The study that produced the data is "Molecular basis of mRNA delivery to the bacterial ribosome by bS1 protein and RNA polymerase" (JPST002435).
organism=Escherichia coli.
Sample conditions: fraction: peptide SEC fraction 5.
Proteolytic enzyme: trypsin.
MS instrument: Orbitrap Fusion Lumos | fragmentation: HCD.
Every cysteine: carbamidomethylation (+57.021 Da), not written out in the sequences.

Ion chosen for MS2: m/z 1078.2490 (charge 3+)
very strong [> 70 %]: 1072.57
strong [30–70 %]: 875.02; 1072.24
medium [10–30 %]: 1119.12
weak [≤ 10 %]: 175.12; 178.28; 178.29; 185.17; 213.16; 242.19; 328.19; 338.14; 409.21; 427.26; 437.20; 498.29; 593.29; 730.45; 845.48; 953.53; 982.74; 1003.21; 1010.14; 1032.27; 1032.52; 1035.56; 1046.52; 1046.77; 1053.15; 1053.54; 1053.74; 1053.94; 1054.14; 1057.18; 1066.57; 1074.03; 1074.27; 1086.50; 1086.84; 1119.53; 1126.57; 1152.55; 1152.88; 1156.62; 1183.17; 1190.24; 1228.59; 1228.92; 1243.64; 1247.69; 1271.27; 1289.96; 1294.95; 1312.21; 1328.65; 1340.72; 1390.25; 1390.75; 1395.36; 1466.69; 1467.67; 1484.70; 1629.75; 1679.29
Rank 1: QPEVK[+27.9949]EEKPEFDPILLRPVDDLELTVR
Match probability: 0.40
Lower-ranked matches: nothing close
Peak annotations: 175.12 = y1, 338.14 = b3-NH3, 437.20 = b4-NH3, 593.29 = b5-NH3, 730.45 = y6, 845.48 = y7, 875.02 = y15++, 1003.21 = y25+++, 1035.56 = y26+++, 1072.24 = precursor-H2O+++, 1072.57 = precursor-NH3+++, 1119.12 = y19++, 1156.62 = y10, 1183.17 = y20++, 1243.64 = b21-NH3++, 1247.69 = y21++, 1312.21 = y22++, 1390.25 = y23++, 1390.75 = y23++ 13C, 1466.69 = b12-H2O, 1467.67 = b12-NH3, 1484.70 = b12